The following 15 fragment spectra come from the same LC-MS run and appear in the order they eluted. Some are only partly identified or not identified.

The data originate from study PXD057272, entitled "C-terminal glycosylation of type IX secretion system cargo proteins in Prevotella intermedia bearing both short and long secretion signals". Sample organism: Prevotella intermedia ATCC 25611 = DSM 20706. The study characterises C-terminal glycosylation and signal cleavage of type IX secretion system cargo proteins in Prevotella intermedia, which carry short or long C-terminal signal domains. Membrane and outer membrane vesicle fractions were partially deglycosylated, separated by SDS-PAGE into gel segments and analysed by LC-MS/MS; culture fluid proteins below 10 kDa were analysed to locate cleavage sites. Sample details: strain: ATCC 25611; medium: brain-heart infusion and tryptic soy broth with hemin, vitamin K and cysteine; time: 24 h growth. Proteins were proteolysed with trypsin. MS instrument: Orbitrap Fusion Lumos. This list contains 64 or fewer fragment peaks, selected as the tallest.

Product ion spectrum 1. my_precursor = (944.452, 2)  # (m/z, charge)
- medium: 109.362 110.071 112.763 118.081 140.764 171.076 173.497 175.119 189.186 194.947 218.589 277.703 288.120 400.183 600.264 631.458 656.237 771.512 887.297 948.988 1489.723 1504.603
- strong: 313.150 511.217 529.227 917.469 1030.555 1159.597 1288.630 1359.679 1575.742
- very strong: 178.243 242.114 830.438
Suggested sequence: [Delta:H(2)C(2)]-SGAASEAEELSPAETKER, high
Modified residues: an acetaldehyde adduct on the N-terminus; Calculated mass: 1886.8858 Da; Intensity explained: 65%; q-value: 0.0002
Fragment ions: 171.08 [b_2]; 175.12 [y_1]; 242.11 [b_3]; 288.12 [internal-ASE]; 313.15 [b_4]; 400.18 [b_5]; 511.22 [b_6-H2O]; 529.23 [b_6]; 600.26 [b_7]; 830.44 [y_7]; 917.47 [y_8]; 1030.56 [y_9]; 1159.60 [y_10]; 1288.63 [y_11]; 1359.68 [y_12]; 1575.74 [y_14]

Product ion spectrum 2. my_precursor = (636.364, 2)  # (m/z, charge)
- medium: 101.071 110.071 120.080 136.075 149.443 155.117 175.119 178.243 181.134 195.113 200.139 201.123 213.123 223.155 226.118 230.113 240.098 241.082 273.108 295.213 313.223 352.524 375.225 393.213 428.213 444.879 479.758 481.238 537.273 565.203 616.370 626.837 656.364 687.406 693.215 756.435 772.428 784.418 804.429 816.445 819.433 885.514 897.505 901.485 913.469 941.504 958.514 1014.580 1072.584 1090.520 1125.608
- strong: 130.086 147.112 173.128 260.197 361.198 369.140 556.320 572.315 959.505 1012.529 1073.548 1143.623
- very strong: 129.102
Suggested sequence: KAIE[Methyl]EAGAIDLK, high
Modified residues: methylation on E4; Elemental formula: C56H98N14O19; Calculated mass: 1270.7133 Da; Intensity explained: 46%; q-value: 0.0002
Fragment ions: 129.10 [y_1-H2O]; 130.09 [y_1-NH3]; 147.11 [y_1]; 200.14 [b_2]; 260.20 [y_2]; 295.21 [b_3-H2O]; 313.22 [b_3]; 375.23 [y_3]; 572.32 [y_11^2]; 616.37 [y_6]; 656.36 [b_6]; 687.41 [y_7]; 784.42 [b_8]; 816.45 [y_8]; 897.51 [b_9]; 959.51 [y_9]; 1012.53 [b_10]; 1072.58 [y_10]; 1125.61 [b_11]; 1143.62 [y_11]

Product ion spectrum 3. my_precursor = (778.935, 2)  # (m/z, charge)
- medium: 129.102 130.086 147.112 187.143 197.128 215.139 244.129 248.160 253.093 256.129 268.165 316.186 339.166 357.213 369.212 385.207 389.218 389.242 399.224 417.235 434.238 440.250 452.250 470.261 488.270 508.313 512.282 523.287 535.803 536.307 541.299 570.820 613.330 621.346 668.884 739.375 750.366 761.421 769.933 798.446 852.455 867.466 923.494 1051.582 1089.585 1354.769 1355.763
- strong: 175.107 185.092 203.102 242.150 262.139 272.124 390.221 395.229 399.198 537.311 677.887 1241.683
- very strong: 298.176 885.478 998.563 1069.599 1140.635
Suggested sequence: TTLTAAISK[Carbamidomethyl]TLHDK, moderate
Fragment ions: 129.10 [y_1-H2O]; 130.09 [y_1-NH3]; 147.11 [y_1]; 175.11 [a_2]; 185.09 [b_2-H2O]; 187.14 [internal-TL-CO]; 197.13 [internal-TL-H2O]; 203.10 [b_2]; 215.14 [internal-TL]; 244.13 [y_2-H2O]; 253.09 [internal-HD]; 262.14 [y_2]; 298.18 [b_3-H2O]; 316.19 [b_3]; 357.21 [internal-LTAA]; 389.24 [a_4]; 399.20 [y_3]; 399.22 [b_4-H2O]; 417.24 [b_4]; 434.24 [y_7-H2O^2]; 470.26 [b_5-H2O]; 488.27 [b_5]; 512.28 [y_4]; 537.31 [internal-K[Carbamidomethyl]TLH]; 541.30 [b_6-H2O]; 570.82 [y_10^2]; 613.33 [y_5]; 621.35 [y_11^2]; 668.88 [y_12-H2O^2]; 677.89 [y_12^2]; 769.93 [precursor-H2O^2]; 798.45 [y_6]; 867.47 [y_7-H2O]; 885.48 [y_7]; 998.56 [y_8]; 1051.58 [y_9-H2O]; 1069.60 [y_9]; 1140.64 [y_10]; 1241.68 [y_11]; 1354.77 [y_12]; 1355.76 [y_12 M+1]

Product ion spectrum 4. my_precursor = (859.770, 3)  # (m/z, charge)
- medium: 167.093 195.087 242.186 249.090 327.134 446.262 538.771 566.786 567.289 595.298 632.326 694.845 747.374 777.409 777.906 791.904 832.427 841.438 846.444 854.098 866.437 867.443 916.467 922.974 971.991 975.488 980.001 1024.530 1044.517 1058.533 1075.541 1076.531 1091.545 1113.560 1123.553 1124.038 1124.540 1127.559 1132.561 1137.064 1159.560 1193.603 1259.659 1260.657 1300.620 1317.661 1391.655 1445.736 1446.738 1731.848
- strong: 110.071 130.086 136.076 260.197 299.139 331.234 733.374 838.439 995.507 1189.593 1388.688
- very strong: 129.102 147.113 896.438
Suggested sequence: KLTM[Oxidation]Q[Deamidated]QVETIAQGHVYTGEDALK, high / KLTM[Oxidation]QQ[Deamidated]VETIAQGHVYTGEDALK, very low
The site of the modification is ambiguous.
Modified residues: oxidation on M4 and deamidation on Q5; Elemental formula: C111H181N29O39S; Calculated mass: 2576.2792 Da; Intensity explained: 81%; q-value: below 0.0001
Fragment ions (top candidate): 110.07 [Imm-H]; 129.10 [y_1-H2O]; 130.09 [y_1-NH3]; 136.08 [Imm-Y]; 147.11 [y_1]; 167.09 [internal-GH-CO]; 195.09 [internal-GH]; 242.19 [b_2]; 249.09 [internal-TM[Oxidation]]; 260.20 [y_2]; 331.23 [y_3]; 446.26 [y_4]; 538.77 [b_9^2]; 566.79 [y_10^2]; 567.29 [y_10^2 M+1]; 632.33 [y_6]; 733.37 [y_7]; 747.37 [b_6]; 791.90 [b_14^2]; 832.43 [b_15-H2O^2]; 838.44 [precursor-CH4SO^3]; 841.44 [b_15^2]; 846.44 [b_7]; 854.10 [precursor-NH3^3]; 866.44 [y_16^2]; 896.44 [y_8]; 922.97 [b_16^2]; 975.49 [b_8]; 980.00 [y_18^2]; 995.51 [y_9]; 1044.52 [y_19^2]; 1058.53 [b_9-H2O]; 1076.53 [b_9]; 1124.04 [b_20^2]; 1124.54 [b_20^2 M+1]; 1132.56 [y_10]; 1159.56 [b_21^2]; 1189.59 [b_10]; 1260.66 [b_11]; 1300.62 [y_12-NH3]; 1317.66 [y_12]; 1388.69 [b_12]; 1445.74 [b_13]; 1446.74 [b_13 M+1]; 1731.85 [y_16]

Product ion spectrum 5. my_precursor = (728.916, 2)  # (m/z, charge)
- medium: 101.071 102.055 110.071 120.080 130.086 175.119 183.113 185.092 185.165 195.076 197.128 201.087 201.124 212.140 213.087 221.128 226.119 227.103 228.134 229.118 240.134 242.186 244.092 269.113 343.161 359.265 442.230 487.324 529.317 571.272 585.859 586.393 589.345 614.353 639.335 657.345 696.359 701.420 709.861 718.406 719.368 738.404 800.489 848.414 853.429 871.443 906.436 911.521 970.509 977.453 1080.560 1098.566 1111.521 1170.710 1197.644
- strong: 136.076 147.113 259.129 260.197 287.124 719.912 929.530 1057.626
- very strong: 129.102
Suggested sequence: E[Methyl]E[Methyl]LKEVDVQVLK, high
Modified residues: methylation on E1 and methylation on E2; Elemental formula: C65H113N15O22; Calculated mass: 1455.8185 Da; Intensity explained: 71%; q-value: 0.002
Fragment ions: 101.07 [Imm-Q]; 102.06 [Imm-E]; 129.10 [y_1-H2O]; 130.09 [y_1-NH3]; 147.11 [y_1]; 201.12 [internal-EV-CO]; 228.13 [internal-VQ]; 229.12 [internal-EV]; 242.19 [y_2-H2O]; 259.13 [a_2]; 260.20 [y_2]; 269.11 [b_2-H2O]; 287.12 [b_2]; 343.16 [internal-DVQ]; 359.27 [y_3]; 442.23 [internal-VDVQ]; 487.32 [y_4]; 529.32 [y_9^2]; 585.86 [y_10^2]; 586.39 [y_5]; 639.34 [b_5-H2O]; 657.35 [b_5]; 701.42 [y_6]; 719.91 [precursor-H2O^2]; 738.40 [b_6-H2O]; 800.49 [y_7]; 853.43 [b_7-H2O]; 871.44 [b_7]; 911.52 [y_8-H2O]; 929.53 [y_8]; 970.51 [b_8]; 1057.63 [y_9]; 1080.56 [b_9-H2O]; 1098.57 [b_9]; 1170.71 [y_10]; 1197.64 [b_10]

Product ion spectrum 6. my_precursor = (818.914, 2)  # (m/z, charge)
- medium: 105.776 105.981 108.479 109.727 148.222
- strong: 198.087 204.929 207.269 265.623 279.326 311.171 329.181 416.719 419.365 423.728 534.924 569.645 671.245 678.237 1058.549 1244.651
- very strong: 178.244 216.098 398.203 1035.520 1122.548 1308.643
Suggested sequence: NTLSVSGGLLM[Oxidation]QTN[Deamidated]GK, moderate / NTLSVSGGLLM[Oxidation]Q[Deamidated]TNGK, very low
The site of the modification is ambiguous.
Fragment ions (top candidate): 198.09 [b_2-H2O]; 216.10 [b_2]; 311.17 [b_3-H2O]; 329.18 [b_3]; 398.20 [b_4-H2O]; 1035.52 [y_10]; 1058.55 [y_11-CH4SO]; 1122.55 [y_11]; 1244.65 [y_13-CH4SO]; 1308.64 [y_13]

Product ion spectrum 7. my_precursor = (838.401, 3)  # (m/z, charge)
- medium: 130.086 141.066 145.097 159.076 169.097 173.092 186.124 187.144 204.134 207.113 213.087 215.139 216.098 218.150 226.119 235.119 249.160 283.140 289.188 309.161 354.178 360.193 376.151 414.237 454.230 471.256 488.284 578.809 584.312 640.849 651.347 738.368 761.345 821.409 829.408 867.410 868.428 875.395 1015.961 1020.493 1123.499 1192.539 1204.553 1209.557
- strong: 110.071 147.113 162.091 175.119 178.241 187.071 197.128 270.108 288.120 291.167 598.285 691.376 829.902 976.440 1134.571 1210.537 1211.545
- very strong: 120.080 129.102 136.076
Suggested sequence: GETAN[Deamidated]GKIGPYDVSFTNYGSYSGK, high
Modified residues: deamidation on N5; Elemental formula: C111H161N27O40; Calculated mass: 2512.1394 Da; Intensity explained: 55%
Fragment ions: 120.08 [Imm-F]; 129.10 [y_1-H2O]; 130.09 [y_1-NH3]; 136.08 [Imm-Y]; 145.10 [internal-TA-CO]; 147.11 [y_1]; 159.08 [a_2]; 173.09 [internal-TA]; 186.12 [y_2-H2O]; 187.07 [b_2]; 204.13 [y_2]; 216.10 [internal-TN]; 270.11 [b_3-H2O]; 288.12 [b_3]; 291.17 [y_3]; 376.15 [internal-PYD]; 414.24 [internal-N[Deamidated]GKI]; 454.23 [y_4]; 598.29 [y_6]; 761.35 [y_7]; 829.41 [b_9]; 875.40 [y_8]; 976.44 [y_9]; 1020.49 [y_19^2]; 1123.50 [y_10]; 1192.54 [y_11-H2O]; 1204.55 [b_12]; 1210.54 [y_11]; 1211.55 [y_11 M+1]

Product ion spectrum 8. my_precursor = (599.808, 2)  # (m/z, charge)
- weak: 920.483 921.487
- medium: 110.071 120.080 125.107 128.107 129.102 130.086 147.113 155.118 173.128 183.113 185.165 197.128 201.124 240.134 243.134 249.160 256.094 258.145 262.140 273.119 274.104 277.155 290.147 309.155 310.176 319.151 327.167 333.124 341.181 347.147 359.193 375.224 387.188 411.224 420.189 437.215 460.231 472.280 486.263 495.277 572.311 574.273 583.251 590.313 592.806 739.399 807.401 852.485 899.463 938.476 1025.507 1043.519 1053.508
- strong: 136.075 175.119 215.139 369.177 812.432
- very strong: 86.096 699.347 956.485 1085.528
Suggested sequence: [Acetyl]-LSGSIVYFDR, high
Modified residues: acetylation on the N-terminus; Elemental formula: C55H83N13O17; Calculated mass: 1197.6030 Da; Intensity explained: 62%; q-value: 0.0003
Fragment ions: 86.10 [Imm-L/I]; 120.08 [Imm-F]; 128.11 [a_1]; 136.08 [Imm-Y]; 173.13 [internal-SI-CO]; 175.12 [y_1]; 183.11 [internal-SI-H2O]; 201.12 [internal-SI]; 215.14 [a_2]; 240.13 [internal-GSI-H2O]; 243.13 [b_2]; 258.15 [internal-GSI]; 273.12 [y_2-NH3]; 290.15 [y_2]; 359.19 [a_4]; 369.18 [b_4-H2O]; 387.19 [b_4]; 420.19 [y_3-NH3]; 437.22 [y_3]; 583.25 [y_4-NH3]; 699.35 [y_5]; 812.43 [y_6]; 899.46 [y_7]; 938.48 [y_8-H2O]; 956.49 [y_8]; 1025.51 [y_9-H2O]; 1043.52 [y_9]

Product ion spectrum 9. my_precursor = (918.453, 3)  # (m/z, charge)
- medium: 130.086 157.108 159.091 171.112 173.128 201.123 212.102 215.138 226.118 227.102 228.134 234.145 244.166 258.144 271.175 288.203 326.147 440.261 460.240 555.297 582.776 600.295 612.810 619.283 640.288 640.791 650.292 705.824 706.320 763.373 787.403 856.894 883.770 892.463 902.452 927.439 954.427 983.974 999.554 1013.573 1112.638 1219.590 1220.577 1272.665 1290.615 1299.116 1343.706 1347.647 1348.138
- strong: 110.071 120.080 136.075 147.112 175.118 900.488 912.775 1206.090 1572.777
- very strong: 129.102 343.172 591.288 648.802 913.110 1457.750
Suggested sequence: RADGSYIRFDDNAC[Carbamidomethyl]VLLNNAGE[Methyl]LR, high
Modified residues: carbamidomethylation on C14 and methylation on E22; Elemental formula: C116H185N37O39S; Calculated mass: 2752.3351 Da; Intensity explained: 67%; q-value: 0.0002
Fragment ions: 120.08 [Imm-F]; 136.08 [Imm-Y]; 157.11 [y_1-H2O]; 175.12 [y_1]; 228.13 [internal-LN]; 271.18 [y_2-NH3]; 288.20 [y_2]; 326.15 [b_3-NH3]; 343.17 [b_3]; 460.24 [b_8^2]; 582.78 [b_10-NH3^2]; 591.29 [b_10^2]; 640.29 [b_11-NH3^2]; 640.79 [b_11-NH3^2 M+1]; 648.80 [b_11^2]; 650.29 [b_6]; 705.82 [b_12^2]; 706.32 [b_12^2 M+1]; 763.37 [b_7]; 787.40 [y_7]; 900.49 [y_8]; 902.45 [b_8-NH3]; 912.78 [precursor-NH3^3]; 913.11 [precursor-NH3^3 M+1]; 927.44 [b_16^2]; 983.97 [b_17^2]; 1013.57 [y_9]; 1112.64 [y_10]; 1206.09 [y_21^2]; 1272.67 [y_11]; 1290.62 [y_23-NH3^2]; 1299.12 [y_23^2]; 1343.71 [y_12]; 1457.75 [y_13]; 1572.78 [y_14]

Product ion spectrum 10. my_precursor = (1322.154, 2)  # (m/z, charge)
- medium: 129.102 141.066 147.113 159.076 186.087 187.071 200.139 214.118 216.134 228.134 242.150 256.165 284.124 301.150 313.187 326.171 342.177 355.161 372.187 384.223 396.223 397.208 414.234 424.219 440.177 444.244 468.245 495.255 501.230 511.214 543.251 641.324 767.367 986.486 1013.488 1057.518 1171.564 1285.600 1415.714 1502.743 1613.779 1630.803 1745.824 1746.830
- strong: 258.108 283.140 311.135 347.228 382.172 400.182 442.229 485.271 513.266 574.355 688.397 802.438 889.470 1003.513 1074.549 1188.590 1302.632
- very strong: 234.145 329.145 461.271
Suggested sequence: [Formyl]-ASAAALQGSLDQSLNNANSNNINISK, moderate / AS[Formyl]AAALQGSLDQSLNNANSNNINISK, very low
The site of the modification is ambiguous.
Fragment ions (top candidate): 129.10 [y_1-H2O]; 147.11 [y_1]; 159.08 [a_2]; 186.09 [internal-QG]; 187.07 [b_2]; 200.14 [internal-LN-CO]; 214.12 [internal-AAA]; 216.13 [y_2-H2O]; 228.13 [internal-LN]; 234.15 [y_2]; 242.15 [internal-LQ]; 256.17 [internal-AAL]; 258.11 [b_3]; 301.15 [a_4]; 311.14 [b_4-H2O]; 313.19 [internal-ALQ]; 329.15 [b_4]; 342.18 [internal-LNN]; 347.23 [y_3]; 372.19 [a_5]; 382.17 [b_5-H2O]; 384.22 [internal-AALQ]; 400.18 [b_5]; 444.24 [y_4-NH3]; 461.27 [y_4]; 485.27 [a_6]; 495.26 [b_6-H2O]; 513.27 [b_6]; 574.36 [y_5]; 641.32 [b_7]; 688.40 [y_6]; 767.37 [b_9-H2O]; 802.44 [y_7]; 889.47 [y_8]; 986.49 [y_9-NH3]; 1003.51 [y_9]; 1013.49 [b_11]; 1057.52 [y_10-NH3]; 1074.55 [y_10]; 1171.56 [y_11-NH3]; 1188.59 [y_11]; 1285.60 [y_12-NH3]; 1302.63 [y_12]; 1415.71 [y_13]; 1502.74 [y_14]; 1613.78 [y_15-NH3]; 1630.80 [y_15]; 1745.82 [y_16]; 1746.83 [y_16 M+1]

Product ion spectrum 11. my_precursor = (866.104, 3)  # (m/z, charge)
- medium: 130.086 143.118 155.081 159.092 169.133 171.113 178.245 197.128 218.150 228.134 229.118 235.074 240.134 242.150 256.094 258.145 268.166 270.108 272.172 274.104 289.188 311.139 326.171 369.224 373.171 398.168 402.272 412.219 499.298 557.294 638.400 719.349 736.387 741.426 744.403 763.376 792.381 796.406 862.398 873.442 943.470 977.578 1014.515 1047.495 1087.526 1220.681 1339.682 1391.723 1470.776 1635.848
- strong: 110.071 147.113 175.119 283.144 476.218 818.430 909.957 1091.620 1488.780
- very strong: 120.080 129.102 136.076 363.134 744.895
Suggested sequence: M[Oxidation]SQLLDSAVFPGNQ[Deamidated]GGPLEHVIAAK, moderate / M[Oxidation]SQLLDSAVFPGN[Deamidated]QGGPLEHVIAAK, very low
The site of the modification is ambiguous.
Fragment ions (top candidate): 110.07 [Imm-H]; 120.08 [Imm-F]; 129.10 [y_1-H2O]; 130.09 [y_1-NH3]; 143.12 [internal-AV-CO]; 147.11 [y_1]; 155.08 [internal-PG]; 171.11 [internal-AV]; 218.15 [y_2]; 229.12 [internal-LD]; 235.07 [b_2]; 240.13 [internal-SAV-H2O]; 242.15 [internal-QL]; 256.09 [internal-DSA-H2O]; 258.15 [internal-SAV]; 268.17 [internal-GPL]; 274.10 [internal-DSA]; 289.19 [y_3]; 363.13 [b_3]; 373.17 [internal-DSAV]; 398.17 [internal-PGNQ[Deamidated]]; 402.27 [y_4]; 412.22 [b_4-CH4SO]; 476.22 [b_4]; 638.40 [y_6]; 736.39 [y_15-NH3^2]; 744.90 [y_15^2]; 818.43 [y_16^2]; 862.40 [b_8]; 977.58 [y_9]; 1091.62 [y_11]; 1391.72 [y_14]; 1470.78 [y_15-H2O]; 1488.78 [y_15]; 1635.85 [y_16]

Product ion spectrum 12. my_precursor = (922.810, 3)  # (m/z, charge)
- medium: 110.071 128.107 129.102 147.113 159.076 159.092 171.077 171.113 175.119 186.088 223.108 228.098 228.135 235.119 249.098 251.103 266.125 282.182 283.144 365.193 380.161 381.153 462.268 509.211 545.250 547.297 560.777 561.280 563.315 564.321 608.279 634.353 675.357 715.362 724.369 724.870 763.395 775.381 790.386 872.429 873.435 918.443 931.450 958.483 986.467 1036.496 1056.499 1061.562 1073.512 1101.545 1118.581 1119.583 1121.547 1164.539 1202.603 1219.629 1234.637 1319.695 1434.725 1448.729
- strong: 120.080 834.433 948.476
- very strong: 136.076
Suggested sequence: [Carbamyl]-LKEYPHFYLVDVTGLNAEATSSLR, low / LK[Carbamyl]EYPHFYLVDVTGLNAEATSSLR, low
The site of the modification is ambiguous.
Fragment ions (top candidate): 110.07 [Imm-H]; 120.08 [Imm-F]; 129.10 [a_1]; 136.08 [Imm-Y]; 159.08 [internal-TG]; 171.11 [internal-GL]; 175.12 [y_1]; 186.09 [internal-NA]; 228.14 [internal-LN]; 235.12 [internal-PH]; 462.27 [y_4]; 545.25 [internal-YPHF]; 561.28 [b_8^2]; 563.32 [y_5]; 634.35 [y_6]; 724.87 [b_11^2]; 763.40 [y_7]; 834.43 [y_8]; 931.45 [y_9-NH3]; 948.48 [y_9]; 958.48 [b_7]; 1061.56 [y_10]; 1101.55 [y_11-NH3]; 1118.58 [y_11]; 1119.58 [y_11 M+1]; 1121.55 [b_8]; 1202.60 [y_12-NH3]; 1219.63 [y_12]; 1234.64 [b_9]; 1448.73 [b_11]

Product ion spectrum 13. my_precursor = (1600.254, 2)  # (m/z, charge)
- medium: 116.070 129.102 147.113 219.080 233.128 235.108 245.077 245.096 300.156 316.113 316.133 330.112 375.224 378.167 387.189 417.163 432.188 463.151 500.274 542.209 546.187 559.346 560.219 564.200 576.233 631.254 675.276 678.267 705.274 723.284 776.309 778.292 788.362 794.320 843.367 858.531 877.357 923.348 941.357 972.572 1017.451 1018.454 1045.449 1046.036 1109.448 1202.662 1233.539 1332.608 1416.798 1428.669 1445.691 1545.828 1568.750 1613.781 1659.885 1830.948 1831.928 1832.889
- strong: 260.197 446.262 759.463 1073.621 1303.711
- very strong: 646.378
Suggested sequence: YAE[Methyl]TDEAM[Oxidation]PAPYGNNELTETNVISIADLK, high
Modified residues: methylation on E3 and oxidation on M8; Elemental formula: C138H215N33O52S; Calculated mass: 3198.4915 Da; Intensity explained: 75%; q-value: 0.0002
Fragment ions: 129.10 [y_1-H2O]; 147.11 [y_1]; 219.08 [internal-AM[Oxidation]]; 235.11 [b_2]; 245.08 [internal-DE]; 245.10 [internal-M[Oxidation]P]; 260.20 [y_2]; 300.16 [internal-IAD]; 316.11 [internal-DEA]; 316.13 [internal-AM[Oxidation]P]; 375.22 [y_3]; 378.17 [b_3]; 387.19 [internal-SIAD]; 417.16 [internal-TDEA]; 432.19 [internal-PYGN]; 446.26 [y_4]; 463.15 [internal-DEAM[Oxidation]]; 559.35 [y_5]; 576.23 [b_5-H2O]; 646.38 [y_6]; 675.28 [internal-PYGNNE]; 705.27 [b_6-H2O]; 723.28 [b_6]; 759.46 [y_7]; 776.31 [b_7-H2O]; 794.32 [b_7]; 858.53 [y_8]; 877.36 [b_8-CH4SO]; 923.35 [b_8-H2O]; 941.36 [b_8]; 972.57 [y_9]; 1045.45 [b_10-CH4SO]; 1046.04 [y_19^2]; 1073.62 [y_10]; 1109.45 [b_10]; 1202.66 [y_11]; 1303.71 [y_12]; 1416.80 [y_13]; 1545.83 [y_14]; 1659.89 [y_15]; 1830.95 [y_17]

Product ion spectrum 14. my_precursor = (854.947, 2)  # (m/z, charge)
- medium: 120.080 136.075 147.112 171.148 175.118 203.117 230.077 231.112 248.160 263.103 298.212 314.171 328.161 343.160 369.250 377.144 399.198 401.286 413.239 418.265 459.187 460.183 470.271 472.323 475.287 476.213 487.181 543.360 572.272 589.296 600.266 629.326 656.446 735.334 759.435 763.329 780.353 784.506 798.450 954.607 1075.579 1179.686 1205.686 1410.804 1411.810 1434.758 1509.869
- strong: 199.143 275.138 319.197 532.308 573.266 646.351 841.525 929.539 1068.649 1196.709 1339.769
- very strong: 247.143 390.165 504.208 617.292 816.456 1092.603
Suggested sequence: [Delta:H(2)C(2)]-TFDNIYIGINGGVATK, moderate
Fragment ions: 120.08 [Imm-F]; 136.08 [Imm-Y]; 147.11 [y_1]; 230.08 [internal-DN]; 247.14 [a_2]; 248.16 [y_2]; 263.10 [internal-FD]; 275.14 [b_2]; 319.20 [y_3]; 328.16 [internal-NGGV]; 343.16 [internal-DNI]; 377.14 [internal-FDN]; 390.17 [b_3]; 418.27 [y_4]; 475.29 [y_5]; 476.21 [a_4]; 487.18 [b_4-NH3]; 504.21 [b_4]; 532.31 [y_6]; 589.30 [a_5]; 600.27 [b_5-NH3]; 617.29 [b_5]; 629.33 [y_7-NH3]; 646.35 [y_7]; 759.44 [y_8]; 763.33 [b_6-NH3]; 780.35 [b_6]; 798.45 [y_9-H2O]; 816.46 [y_9]; 929.54 [y_10]; 1075.58 [y_11-NH3]; 1092.60 [y_11]; 1205.69 [y_12]; 1434.76 [y_14]

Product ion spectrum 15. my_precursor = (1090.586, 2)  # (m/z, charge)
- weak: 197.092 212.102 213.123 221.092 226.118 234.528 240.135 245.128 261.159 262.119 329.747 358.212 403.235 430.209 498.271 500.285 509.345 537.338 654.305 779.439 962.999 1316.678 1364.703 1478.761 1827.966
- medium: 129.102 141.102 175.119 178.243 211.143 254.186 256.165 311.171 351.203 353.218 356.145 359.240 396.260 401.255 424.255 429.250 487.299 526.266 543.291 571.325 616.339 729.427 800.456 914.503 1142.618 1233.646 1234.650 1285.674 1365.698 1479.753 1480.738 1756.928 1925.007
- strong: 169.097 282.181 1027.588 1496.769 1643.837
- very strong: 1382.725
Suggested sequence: AALPAIFNPE[Methyl]DLNALEQALR, high
Modified residues: methylation on E10; Elemental formula: C98H158N26O30; Calculated mass: 2179.1637 Da; Intensity explained: 78%; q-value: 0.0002
Fragment ions: 141.10 [internal-PA-CO]; 169.10 [internal-PA]; 175.12 [y_1]; 211.14 [internal-LP]; 212.10 [internal-NP]; 256.17 [b_3]; 261.16 [internal-IF]; 262.12 [internal-FN]; 282.18 [internal-ALP]; 353.22 [b_4]; 356.15 [internal-PE[Methyl]D]; 359.24 [y_3]; 396.26 [a_5]; 424.26 [b_5]; 429.25 [internal-PAIF]; 487.30 [y_4]; 509.35 [a_6]; 537.34 [b_6]; 543.29 [internal-PAIFN]; 616.34 [y_5]; 654.31 [internal-PE[Methyl]DLNA]; 729.43 [y_6]; 800.46 [y_7]; 914.50 [y_8]; 963.00 [y_17^2]; 1027.59 [y_9]; 1142.62 [y_10]; 1285.67 [y_11]; 1364.70 [y_12-H2O]; 1365.70 [y_12-NH3]; 1382.73 [y_12]; 1478.76 [y_13-H2O]; 1479.75 [y_13-NH3]; 1496.77 [y_13]; 1643.84 [y_14]; 1756.93 [y_15]; 1827.97 [y_16]; 1925.01 [y_17]